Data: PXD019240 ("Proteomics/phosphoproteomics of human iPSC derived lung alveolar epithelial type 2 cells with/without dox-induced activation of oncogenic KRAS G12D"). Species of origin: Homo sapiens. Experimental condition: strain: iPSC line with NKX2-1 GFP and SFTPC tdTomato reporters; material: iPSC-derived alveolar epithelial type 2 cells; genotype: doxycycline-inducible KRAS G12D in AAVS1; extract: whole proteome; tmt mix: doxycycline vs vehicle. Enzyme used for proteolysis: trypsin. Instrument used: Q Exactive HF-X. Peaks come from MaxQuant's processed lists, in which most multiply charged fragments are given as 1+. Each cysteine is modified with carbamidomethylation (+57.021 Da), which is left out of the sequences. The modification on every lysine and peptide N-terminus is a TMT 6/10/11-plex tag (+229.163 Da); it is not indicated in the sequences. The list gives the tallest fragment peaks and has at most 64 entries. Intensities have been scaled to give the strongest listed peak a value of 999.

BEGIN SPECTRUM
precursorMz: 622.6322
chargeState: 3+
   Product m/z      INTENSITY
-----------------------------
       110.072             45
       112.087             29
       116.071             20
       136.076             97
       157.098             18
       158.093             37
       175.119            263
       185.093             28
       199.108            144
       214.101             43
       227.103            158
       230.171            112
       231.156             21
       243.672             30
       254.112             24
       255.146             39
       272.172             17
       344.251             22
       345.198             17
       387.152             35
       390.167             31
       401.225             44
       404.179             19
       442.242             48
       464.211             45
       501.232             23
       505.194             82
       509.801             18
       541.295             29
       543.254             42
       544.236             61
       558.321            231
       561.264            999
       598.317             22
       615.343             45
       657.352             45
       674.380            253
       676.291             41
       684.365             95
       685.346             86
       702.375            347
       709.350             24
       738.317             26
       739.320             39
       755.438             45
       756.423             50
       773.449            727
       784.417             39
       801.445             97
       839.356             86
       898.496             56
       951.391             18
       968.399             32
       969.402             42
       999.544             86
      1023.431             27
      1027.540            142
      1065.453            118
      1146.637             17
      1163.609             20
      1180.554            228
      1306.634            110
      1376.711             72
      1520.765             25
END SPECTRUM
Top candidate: RGDGSVPEYDPSSDR - 0.99
Precursor mass error: -0.3 ppm
Matched intensity: 80%
Backbone bonds with an ion: 10 of 14
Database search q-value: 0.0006
Protein match: Membrane-associated guanylate kinase, WW and PDZ domain-containing protein 1 (MAGI1, Q96QZ7)
Location: 1232-1246
Taxon: Homo sapiens
Measured neutral mass: 1864.875 Da
Fragment ions: immonium R-NH3 = 112.087; immonium Y = 136.076; internal PS-CO = 157.098; y1-NH3 = 158.093; y1 = 175.119; internal PS = 185.093; internal PE-CO = 199.108; internal PE = 227.103; whole tag = 230.171; internal DPSS = 387.152; internal PEY = 390.167; b6 2+ = 401.225; y4 = 464.211; internal PEYD = 505.194; b3-NH3 = 541.295; y5-H2O = 543.254; y5-NH3 = 544.236; b3 = 558.321; y5 = 561.264; b4-NH3 = 598.317; b4 = 615.343; a5 = 674.380; y6 = 676.291; b5-H2O = 684.365; b5-NH3 = 685.346; b5 = 702.375; a6 = 773.449; b6-NH3 = 784.417; b6 = 801.445; y7 = 839.356; b7 = 898.496; y8 = 968.399; a8 = 999.544; b8 = 1027.540; y9 = 1065.453